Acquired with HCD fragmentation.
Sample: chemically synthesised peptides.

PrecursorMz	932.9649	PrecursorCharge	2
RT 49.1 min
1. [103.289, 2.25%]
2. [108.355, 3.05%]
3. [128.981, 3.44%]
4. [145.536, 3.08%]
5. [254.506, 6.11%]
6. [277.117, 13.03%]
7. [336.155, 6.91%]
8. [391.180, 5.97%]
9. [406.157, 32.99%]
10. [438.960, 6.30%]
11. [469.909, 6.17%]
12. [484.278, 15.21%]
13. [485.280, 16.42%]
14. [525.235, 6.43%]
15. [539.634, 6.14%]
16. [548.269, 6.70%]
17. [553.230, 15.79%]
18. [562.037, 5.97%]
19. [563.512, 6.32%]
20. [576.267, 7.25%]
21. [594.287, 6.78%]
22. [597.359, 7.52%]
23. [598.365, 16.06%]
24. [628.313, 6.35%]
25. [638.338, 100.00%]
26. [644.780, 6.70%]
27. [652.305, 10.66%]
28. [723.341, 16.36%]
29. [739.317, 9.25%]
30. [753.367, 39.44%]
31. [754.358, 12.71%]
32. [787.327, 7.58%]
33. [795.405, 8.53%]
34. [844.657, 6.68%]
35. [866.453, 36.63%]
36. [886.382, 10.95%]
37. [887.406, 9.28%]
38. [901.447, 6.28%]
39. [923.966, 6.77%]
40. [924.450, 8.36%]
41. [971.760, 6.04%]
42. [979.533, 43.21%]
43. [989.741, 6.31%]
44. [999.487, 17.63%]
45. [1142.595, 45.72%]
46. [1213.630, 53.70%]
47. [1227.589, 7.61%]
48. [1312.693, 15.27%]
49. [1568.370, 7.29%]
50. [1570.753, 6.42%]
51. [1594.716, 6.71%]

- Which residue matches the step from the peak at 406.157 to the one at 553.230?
  The peaks are 147.073 apart, matching phenylalanine (F) with residue mass 147.068.

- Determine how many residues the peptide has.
  Peptide length = 15 residues.

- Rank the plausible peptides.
  1. FEEFVAYLIDPHTQR (confidence 99%)

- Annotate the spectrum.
  277.117 is b2, 406.157 is b3, 525.235 is a4, 553.230 is b4, 638.338 is y5, 652.305 is b5, 723.341 is b6, 753.367 is y6, 866.453 is y7, 886.382 is b7, 923.966 is p-H2O 2+, 924.450 is p-NH3 2+, 979.533 is y8, 999.487 is b8, 1142.595 is y9, 1213.630 is y10, 1227.589 is b10, 1312.693 is y11

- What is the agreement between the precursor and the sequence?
  Error in ppm: -0.2 (calculated m/z 932.9651).

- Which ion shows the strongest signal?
  m/z 638.338 represents y5, namely the last 5 residues (PHTQR), charge 1+.

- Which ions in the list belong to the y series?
  y5, y6, y7, y8, y9, y10 and y11.

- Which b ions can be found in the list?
  b2, b3, b4, b5, b6, b7, b8 and b10.